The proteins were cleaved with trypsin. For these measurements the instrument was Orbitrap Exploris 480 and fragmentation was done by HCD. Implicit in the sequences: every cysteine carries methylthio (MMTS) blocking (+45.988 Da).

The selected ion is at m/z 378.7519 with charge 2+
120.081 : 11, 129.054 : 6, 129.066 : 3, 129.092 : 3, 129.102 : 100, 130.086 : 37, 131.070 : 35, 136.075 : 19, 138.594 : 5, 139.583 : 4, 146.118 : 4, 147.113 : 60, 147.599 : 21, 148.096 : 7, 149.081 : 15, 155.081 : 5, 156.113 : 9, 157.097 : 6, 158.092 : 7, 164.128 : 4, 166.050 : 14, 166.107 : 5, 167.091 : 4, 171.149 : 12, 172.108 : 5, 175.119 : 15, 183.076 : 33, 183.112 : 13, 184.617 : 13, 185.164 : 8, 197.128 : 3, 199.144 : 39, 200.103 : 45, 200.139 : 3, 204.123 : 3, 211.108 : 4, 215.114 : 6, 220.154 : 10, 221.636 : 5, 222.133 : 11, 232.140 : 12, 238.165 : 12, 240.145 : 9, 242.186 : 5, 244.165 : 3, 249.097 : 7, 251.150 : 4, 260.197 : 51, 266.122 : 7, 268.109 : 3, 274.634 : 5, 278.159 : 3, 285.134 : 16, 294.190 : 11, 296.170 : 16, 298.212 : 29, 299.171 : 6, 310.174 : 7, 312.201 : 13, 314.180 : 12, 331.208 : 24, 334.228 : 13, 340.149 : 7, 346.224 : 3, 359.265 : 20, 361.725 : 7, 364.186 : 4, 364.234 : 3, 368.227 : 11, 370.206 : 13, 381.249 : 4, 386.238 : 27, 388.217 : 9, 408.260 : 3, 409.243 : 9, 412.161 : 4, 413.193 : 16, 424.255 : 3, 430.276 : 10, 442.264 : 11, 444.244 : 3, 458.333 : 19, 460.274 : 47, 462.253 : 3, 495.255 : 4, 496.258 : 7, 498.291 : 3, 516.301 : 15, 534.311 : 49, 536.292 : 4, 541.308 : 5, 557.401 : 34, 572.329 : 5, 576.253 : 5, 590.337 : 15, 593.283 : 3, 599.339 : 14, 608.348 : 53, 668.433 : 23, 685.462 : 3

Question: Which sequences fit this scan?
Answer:
#1 AQVVVIK, secure

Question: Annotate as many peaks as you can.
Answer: {"y_1-H2O": 129.10, "y_1": 147.11, "y_2": 260.20, "b_2": 200.10, "y_1-NH3": 130.09, "y_5": 557.40, "b_2-NH3": 183.08, "internal VVV": 298.21, "y_6-NH3": 668.43, "y_3": 359.27, "y_4": 458.33, "b_3": 299.17, "a_2": 172.11, "y_2-H2O": 242.19, "y_6": 685.46}
Another precursor seems to contribute: FHQYQVVGR, 3+, precursor 378.53. Ions: y_1 175.12, y_2 232.14, b_2 285.13, y_3 331.21, b_3 413.19, y_4 430.28, b_4 576.25